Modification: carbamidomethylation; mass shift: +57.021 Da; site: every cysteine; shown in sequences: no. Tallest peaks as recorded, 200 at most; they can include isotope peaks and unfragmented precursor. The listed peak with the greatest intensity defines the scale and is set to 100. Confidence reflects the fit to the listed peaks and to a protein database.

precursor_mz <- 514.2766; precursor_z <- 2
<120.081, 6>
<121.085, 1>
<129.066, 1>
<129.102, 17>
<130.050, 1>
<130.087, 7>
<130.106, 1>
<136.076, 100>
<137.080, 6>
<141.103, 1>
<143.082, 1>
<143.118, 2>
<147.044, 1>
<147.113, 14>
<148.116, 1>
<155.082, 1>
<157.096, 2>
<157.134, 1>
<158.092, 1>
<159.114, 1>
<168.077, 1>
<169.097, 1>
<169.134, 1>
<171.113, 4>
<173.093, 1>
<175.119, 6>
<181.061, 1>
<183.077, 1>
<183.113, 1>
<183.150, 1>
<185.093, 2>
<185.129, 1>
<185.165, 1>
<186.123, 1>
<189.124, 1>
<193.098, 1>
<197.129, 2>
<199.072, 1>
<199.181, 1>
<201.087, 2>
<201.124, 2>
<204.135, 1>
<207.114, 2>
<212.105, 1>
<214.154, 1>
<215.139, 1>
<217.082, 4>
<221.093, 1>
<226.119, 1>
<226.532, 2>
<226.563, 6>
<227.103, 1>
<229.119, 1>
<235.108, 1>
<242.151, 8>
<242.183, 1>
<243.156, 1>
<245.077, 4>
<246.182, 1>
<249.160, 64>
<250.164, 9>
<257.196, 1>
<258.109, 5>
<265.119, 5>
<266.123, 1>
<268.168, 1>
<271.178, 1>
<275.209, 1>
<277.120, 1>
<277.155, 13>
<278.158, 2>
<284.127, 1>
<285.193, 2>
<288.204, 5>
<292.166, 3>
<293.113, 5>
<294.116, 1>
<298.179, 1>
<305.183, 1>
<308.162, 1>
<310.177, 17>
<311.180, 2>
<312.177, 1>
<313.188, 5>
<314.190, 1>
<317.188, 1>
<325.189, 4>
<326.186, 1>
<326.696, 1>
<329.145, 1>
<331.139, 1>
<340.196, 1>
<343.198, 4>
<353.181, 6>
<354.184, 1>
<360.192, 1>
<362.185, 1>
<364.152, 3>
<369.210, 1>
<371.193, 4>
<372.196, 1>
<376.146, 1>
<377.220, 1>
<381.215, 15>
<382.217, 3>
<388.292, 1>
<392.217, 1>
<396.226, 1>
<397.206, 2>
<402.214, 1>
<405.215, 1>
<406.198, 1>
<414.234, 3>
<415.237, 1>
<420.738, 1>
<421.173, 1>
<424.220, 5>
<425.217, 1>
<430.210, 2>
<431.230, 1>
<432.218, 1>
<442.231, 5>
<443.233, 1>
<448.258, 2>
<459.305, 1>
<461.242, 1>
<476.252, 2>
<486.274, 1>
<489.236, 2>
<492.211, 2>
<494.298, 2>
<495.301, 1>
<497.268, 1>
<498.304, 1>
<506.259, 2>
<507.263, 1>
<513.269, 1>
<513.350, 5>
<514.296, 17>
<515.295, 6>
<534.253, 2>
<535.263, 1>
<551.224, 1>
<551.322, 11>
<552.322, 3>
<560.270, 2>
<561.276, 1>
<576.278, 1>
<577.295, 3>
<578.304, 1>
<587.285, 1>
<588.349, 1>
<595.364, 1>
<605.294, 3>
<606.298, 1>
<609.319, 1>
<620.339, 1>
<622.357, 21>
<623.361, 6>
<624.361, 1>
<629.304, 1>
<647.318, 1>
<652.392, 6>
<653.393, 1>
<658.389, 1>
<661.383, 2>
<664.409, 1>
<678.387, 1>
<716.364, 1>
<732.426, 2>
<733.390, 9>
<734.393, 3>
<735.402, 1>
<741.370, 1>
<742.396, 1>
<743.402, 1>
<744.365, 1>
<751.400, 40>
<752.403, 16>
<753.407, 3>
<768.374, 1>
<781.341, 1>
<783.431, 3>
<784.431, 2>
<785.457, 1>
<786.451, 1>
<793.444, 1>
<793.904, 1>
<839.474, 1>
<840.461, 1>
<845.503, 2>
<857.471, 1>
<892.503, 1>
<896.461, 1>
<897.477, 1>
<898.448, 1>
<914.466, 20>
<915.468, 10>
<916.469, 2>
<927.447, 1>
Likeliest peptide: LYEAGLAYK
Conf.: 99%
Alternatives: none close
Calculated monoisotopic mass: 1026.5386 Da; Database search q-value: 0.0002; Neutral mass: 1026.539 Da
Annotation:
- 129.07: internal AG
- 129.10: y1-H2O
- 130.09: y1-NH3
- 130.11: y1-H2O iso1
- 136.08: immonium Y
- 137.08: immonium Y iso1
- 143.12: internal GL-CO
- 147.11: y1
- 148.12: y1 iso1
- 157.13: internal LA-CO
- 171.11: internal GL
- 173.09: internal EA-CO
- 183.08: internal EA-H2O
- 185.13: internal LA
- 201.09: internal EA
- 207.11: internal AY-CO
- 235.11: internal AY
- 242.15: internal AGL
- 243.16: internal AGL iso1
- 249.16: a2
- 250.16: a2 iso1
- 258.11: internal EAG
- 265.12: internal YE-CO
- 266.12: internal YE-CO iso1
- 277.16: b2
- 278.16: b2 iso1
- 292.17: y2-H2O
- 293.11: internal YE
- 294.12: internal YE iso1
- 310.18: y2
- 311.18: y2 iso1
- 313.19: internal AGLA
- 314.19: internal AGLA iso1
- 364.15: internal YEA
- 371.19: internal EAGL
- 372.20: internal EAGL iso1
- 381.22: y3
- 382.22: y3 iso1
- 405.22: internal GLAY
- 406.20: b3
- 421.17: internal YEAG
- 494.30: y4
- 495.30: y4 iso1
- 506.26: a5
- 534.25: b5
- 551.32: y5
- 552.32: y5 iso1
- 622.36: y6
- 623.36: y6 iso1
- 624.36: y6 iso2
- 733.39: y7-H2O
- 734.39: y7-H2O iso1
- 735.40: y7-H2O iso2
- 751.40: y7
- 752.40: y7 iso1
- 753.41: y7 iso2
- 896.46: y8-H2O
- 914.47: y8
- 915.47: y8 iso1
- 916.47: y8 iso2

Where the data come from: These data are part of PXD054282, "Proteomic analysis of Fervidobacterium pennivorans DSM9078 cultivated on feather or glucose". The sample originates from Fervidobacterium pennivorans DSM 9078. Experimental condition: strain: DSM 9078; genome: CP003260. enzyme=trypsin. MS instrument: Orbitrap Exploris 480.